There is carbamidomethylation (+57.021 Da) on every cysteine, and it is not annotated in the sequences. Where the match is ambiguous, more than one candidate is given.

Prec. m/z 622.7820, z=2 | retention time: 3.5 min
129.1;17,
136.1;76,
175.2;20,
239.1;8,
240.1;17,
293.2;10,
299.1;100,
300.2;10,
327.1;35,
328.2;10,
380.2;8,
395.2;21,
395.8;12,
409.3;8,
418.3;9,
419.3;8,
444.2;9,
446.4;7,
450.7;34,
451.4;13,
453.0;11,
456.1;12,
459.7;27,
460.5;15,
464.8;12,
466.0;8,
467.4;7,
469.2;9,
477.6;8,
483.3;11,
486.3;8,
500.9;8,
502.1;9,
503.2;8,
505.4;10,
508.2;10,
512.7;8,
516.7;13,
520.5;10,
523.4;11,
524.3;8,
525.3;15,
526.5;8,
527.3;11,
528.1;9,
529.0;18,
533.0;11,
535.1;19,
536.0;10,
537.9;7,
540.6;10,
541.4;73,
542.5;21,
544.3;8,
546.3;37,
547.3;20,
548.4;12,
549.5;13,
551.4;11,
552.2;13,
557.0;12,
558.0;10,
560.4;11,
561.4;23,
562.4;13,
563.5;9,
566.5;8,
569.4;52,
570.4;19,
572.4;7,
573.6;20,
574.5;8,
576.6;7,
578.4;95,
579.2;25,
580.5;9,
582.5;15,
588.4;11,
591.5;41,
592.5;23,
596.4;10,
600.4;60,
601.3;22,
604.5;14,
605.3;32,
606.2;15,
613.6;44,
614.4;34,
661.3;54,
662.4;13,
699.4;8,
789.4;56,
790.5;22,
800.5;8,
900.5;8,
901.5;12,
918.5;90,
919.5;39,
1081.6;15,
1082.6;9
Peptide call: YYEKDQNER
P(correct): 0.99
Alternatives: none
Mods: none
Elemental formula: C53H77N15O20
Mass error: +2.0 ppm
Share of listed intensity explained: 34%
Cleavages seen: 7 of 8
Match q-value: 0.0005
Source protein: Ephrin type-A receptor 4 (EPHA4, P54764)
Position in protein: 478-486
Observed mass: 1243.549 Da
Order not shown by the fragments: N7-E8
What each peak is: 299.1 is a2; 918.5 is y7; 541.4 is y8 2+; 789.4 is y6; 661.3 is y5; 613.6 is p-H2O 2+; 919.5 is y7 isotope; 546.3 is y4; 327.1 is b2; 790.5 is y6 isotope; 395.2 is y6 2+; 175.2 is y1; 1081.6 is y8; 662.4 is y5 isotope; 456.1 is b3; 418.3 is y3; 1082.6 is y8 isotope; 699.4 is b5; 566.5 is b4-H2O

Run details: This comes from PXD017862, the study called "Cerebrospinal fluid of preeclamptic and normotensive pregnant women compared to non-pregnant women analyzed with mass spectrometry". Biological source: Homo sapiens. Sample conditions: material: cerebrospinal fluid. Cleavage enzyme: trypsin. Recorded on Orbitrap Fusion Lumos. Fragment masses are of low resolution, good to about 0.5 m/z.